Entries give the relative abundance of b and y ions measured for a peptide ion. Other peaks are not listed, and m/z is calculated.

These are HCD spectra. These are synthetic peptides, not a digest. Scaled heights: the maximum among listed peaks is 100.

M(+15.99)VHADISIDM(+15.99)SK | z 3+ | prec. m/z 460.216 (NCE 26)
147.113 2 y1
234.145 6 y2
247.111 1 b2
248.607 1 y4^2+
285.621 9 b5^2+
305.149 12 y5^2+
342.163 2 b6^2+
348.665 9 y6^2+
381.180 12 y3
384.170 5 b3
385.679 11 b7^2+
405.207 1 y7^2+
455.207 4 b4
496.207 100 y4
566.769 2 y10^2+
570.234 56 b5
609.291 61 y5
616.303 1 y11^2+
683.318 39 b6
696.323 48 y6
770.350 24 b7
809.407 1 y7
924.434 1 y8
998.461 1 b9

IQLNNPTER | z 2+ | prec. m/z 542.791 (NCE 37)
175.119 19 y1
242.150 45 b2
251.635 1 y4^2+
304.162 3 y2
308.656 1 y5^2+
355.234 3 b3
405.209 4 y3
486.249 3 y8^2+
502.262 46 y4
616.305 19 y5
730.348 48 y6
843.432 100 y7
910.463 1 b8
971.490 11 y8

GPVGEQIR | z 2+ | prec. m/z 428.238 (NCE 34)
155.081 59 b2
175.119 11 y1
254.150 4 b3
288.203 2 y2
311.171 1 b4
399.727 8 y7^2+
416.262 9 y3
545.304 8 y4
568.273 1 b6
602.326 100 y5
701.394 47 y6
798.447 1 y7

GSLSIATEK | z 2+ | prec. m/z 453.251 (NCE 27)
145.061 9 b2
147.113 5 y1
258.145 6 b3
276.155 3 y2
281.166 1 y5^2+
345.177 6 b4
377.203 9 y3
381.224 12 y7^2+
424.740 1 y8^2+
448.240 25 y4
561.324 30 y5
630.346 5 b7
648.356 100 y6
761.440 25 y7

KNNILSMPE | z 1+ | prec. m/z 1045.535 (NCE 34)
243.145 22 b2
245.113 43 y2
357.188 30 b3
470.272 71 b4
583.356 63 b5
670.388 38 b6
801.429 100 b7

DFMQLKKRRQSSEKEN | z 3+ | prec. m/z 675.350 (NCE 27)
133.061 23 y1
262.103 6 y2
390.198 6 y3
631.334 100 y10^2+
815.953 19 y13^2+
817.925 15 b13^2+
881.473 22 y14^2+
881.973 59 b14^2+
946.494 16 b15^2+

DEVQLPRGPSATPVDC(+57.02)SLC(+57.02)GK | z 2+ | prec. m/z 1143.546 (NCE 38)
147.113 15 y1
204.134 40 y2
245.077 69 b2
344.145 30 b3
364.165 100 y3
472.204 22 b4
477.249 19 y4
564.281 13 y5
724.312 27 y6
838.442 14 b7
839.339 14 y7
1035.460 21 y9
1150.585 9 b11
1251.633 36 b12
1447.754 12 b14
1562.781 49 b15

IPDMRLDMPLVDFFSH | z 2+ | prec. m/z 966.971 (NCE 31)
156.077 100 y1
211.144 3 b2
243.109 67 y2
326.171 2 b3
390.177 19 y3
457.212 1 b4
486.736 1 b8^2+
535.262 5 b9^2+
537.246 15 y4
591.804 4 b10^2+
613.313 3 b5
641.338 2 b11^2+
652.273 13 y5
698.852 14 b12^2+
726.397 2 b6
751.341 4 y6
772.386 1 b13^2+
804.389 14 y13^2+
841.424 19 b7
861.903 2 y14^2+
864.425 1 y7
910.429 3 y15^2+
961.478 6 y8
972.464 12 b8
1069.517 2 b9
1092.518 4 y9
1182.601 6 b10
1207.545 1 y10
1281.669 6 b11
1320.629 1 y11
1396.696 18 b12
1543.765 4 b13
1690.833 4 b14
1777.865 3 b15

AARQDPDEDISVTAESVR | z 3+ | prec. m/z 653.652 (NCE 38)
143.081 3 b2
175.119 21 y1
271.638 1 b5^2+
274.187 4 y2
299.183 8 b3
320.164 1 b6^2+
331.677 1 y6^2+
361.219 19 y3
377.678 8 b7^2+
427.241 5 b4
442.199 7 b8^2+
490.262 21 y4
499.712 13 b9^2+
542.268 90 b5
561.299 41 y5
599.770 3 b11^2+
639.321 3 b6
662.347 91 y6
754.348 37 b7
761.415 34 y7
848.447 88 y8
883.390 14 b8
961.531 6 y9
998.417 100 b9
1076.558 5 y10
1111.501 4 b10
1198.533 4 b11